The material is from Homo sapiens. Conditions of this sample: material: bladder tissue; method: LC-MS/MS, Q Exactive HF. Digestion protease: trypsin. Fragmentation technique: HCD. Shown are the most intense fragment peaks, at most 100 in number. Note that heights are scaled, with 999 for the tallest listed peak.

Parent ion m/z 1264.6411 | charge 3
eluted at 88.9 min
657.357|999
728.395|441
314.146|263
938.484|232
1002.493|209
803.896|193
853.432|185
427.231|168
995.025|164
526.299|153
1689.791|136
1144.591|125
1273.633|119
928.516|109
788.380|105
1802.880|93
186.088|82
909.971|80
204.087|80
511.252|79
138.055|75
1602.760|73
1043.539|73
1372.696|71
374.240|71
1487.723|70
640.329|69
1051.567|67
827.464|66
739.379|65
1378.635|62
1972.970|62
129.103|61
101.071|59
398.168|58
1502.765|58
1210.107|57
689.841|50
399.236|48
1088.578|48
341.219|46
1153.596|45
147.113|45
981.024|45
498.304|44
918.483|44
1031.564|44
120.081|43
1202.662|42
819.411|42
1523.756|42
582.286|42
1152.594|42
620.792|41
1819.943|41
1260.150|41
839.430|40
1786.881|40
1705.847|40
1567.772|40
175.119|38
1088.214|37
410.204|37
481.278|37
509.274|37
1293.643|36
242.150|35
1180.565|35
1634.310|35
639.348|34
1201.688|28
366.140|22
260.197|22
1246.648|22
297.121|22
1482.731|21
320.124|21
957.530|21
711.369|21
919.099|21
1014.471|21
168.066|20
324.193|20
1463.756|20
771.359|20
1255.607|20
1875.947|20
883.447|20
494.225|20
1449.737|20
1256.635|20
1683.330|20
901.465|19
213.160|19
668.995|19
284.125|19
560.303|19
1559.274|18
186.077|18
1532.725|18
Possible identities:
* GQQLVMMPNKHNVEVLGILSDDVETDTVAPGENLK picked at isotope +1 - very likely
Modifications: none
Elemental formula: C162H268N44O56S2
Intensity explained: 76%
Stretches of unproven order: G1-Q2, P8-N12, G31-E32
Peak annotations: 147.113 y1, 260.197 y2, 374.240 y3, 560.303 y5, 657.357 y6, 728.395 y7, 827.464 y8, 928.516 y9, 1043.539 y10, 1144.591 y11, 1273.633 y12, 1372.696 y13, 1487.723 y14, 1602.760 y15, 1689.791 y16, 1802.880 y17, 1972.970 y19, 186.088 b2, 314.146 b3, 427.231 b4, 526.299 b5, 788.380 b7, 689.841 b12++, 739.379 b13++, 803.896 b14++, 1705.847 b15, 853.432 b15++, 909.971 b16++, 1875.947 b17, 938.484 b17++, 995.025 b18++, 1051.567 b19++, 1152.594 b21++, 1210.107 b22++, 1482.731 b27++, 1567.772 b29++, 129.103 y1-H2O, 639.348 y6-H2O, 640.329 y6-NH3, 711.369 y7-NH3, 1255.607 y12-H2O, 297.121 b3-NH3, 410.204 b4-NH3, 509.274 b5-NH3, 771.359 b7-NH3, 901.465 b16-NH3++, 1523.756 b28-NH3++, 1559.274 b29-NH3++, 399.236 a4, 498.304 a5, 213.160 int(LV), 242.150 int(QL), 284.125 int(PGE), 341.219 int(QLV), 398.168 int(PGEN), 511.252 int(PGENL), 101.071 immonium Q